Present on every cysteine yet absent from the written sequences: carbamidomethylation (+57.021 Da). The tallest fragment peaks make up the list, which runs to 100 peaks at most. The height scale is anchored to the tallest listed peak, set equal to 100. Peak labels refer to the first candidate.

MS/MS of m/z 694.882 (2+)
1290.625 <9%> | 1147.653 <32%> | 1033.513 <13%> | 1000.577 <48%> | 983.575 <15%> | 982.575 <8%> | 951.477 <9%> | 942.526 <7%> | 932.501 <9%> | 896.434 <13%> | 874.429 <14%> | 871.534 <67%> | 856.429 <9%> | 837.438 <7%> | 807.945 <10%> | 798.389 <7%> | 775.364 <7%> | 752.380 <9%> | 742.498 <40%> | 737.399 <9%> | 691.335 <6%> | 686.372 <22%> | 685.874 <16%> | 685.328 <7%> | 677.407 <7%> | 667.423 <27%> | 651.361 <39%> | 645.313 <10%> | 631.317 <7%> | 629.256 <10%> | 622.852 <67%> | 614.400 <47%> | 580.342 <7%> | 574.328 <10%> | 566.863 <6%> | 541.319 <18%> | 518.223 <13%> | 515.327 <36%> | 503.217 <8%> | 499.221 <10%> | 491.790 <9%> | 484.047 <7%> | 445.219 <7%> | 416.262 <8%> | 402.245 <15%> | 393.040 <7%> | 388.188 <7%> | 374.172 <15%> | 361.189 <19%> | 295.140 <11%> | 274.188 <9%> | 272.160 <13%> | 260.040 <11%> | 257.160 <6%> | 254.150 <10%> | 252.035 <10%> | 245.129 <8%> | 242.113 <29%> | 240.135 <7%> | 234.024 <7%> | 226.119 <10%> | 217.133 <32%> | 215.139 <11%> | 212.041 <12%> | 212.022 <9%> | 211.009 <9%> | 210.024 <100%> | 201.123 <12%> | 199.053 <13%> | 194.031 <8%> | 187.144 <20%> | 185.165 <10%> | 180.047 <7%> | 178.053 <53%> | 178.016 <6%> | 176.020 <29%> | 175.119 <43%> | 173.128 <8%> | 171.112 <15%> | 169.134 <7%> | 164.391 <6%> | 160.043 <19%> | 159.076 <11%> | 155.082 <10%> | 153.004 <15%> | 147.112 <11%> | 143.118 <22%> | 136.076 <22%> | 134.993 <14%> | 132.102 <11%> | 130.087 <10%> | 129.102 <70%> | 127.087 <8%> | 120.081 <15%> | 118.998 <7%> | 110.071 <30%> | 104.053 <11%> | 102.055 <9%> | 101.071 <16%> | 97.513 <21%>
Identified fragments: 175.119 [y1 +R], 274.188 [y2 +V], 402.245 [y3 +Q], 515.327 [y4 +I], 614.400 [y5 +V], 742.498 [y6 +K], 871.534 [y7 +E], 1000.577 [y8 +E], 1147.653 [y9 +F], 574.328 [y9++], 622.852 [y10++ +P], 651.361 [y11++ +G], 242.113 [b3 +SGP], 518.223 [b5 +FE], 775.364 [b7 +EK], 388.188 [b7++], 874.429 [b8 +V], 257.160 [y2-NH3], 982.575 [y8-H2O], 491.790 [y8-H2O++], 629.256 [b6-H2O], 856.429 [b8-H2O], 685.874 [precursor-H2O++], 686.372 [precursor-NH3++], 374.172 [int. PFE], 503.217 [int. PFEE], 101.071 [imm. Q], 102.055 [imm. E], 120.081 [imm. F]
Interpretation: SGPFEEKVIQVR, confident, 99%
Modifications: none
Molecular formula: C62H101N17O19
Calculated mass: 1387.7460 Da
Matched intensity: 40%
Bond coverage: 11 of 11
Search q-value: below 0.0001
Source protein: Large ribosomal subunit protein uL2m (MRPL2, Q5T653)
Organism: Homo sapiens
Precursor neutral mass: 1387.749 Da
Order not shown by the fragments: none

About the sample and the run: Species in the dataset: Homo sapiens and Mus musculus. The protease used was trypsin. Instrument: Q Exactive.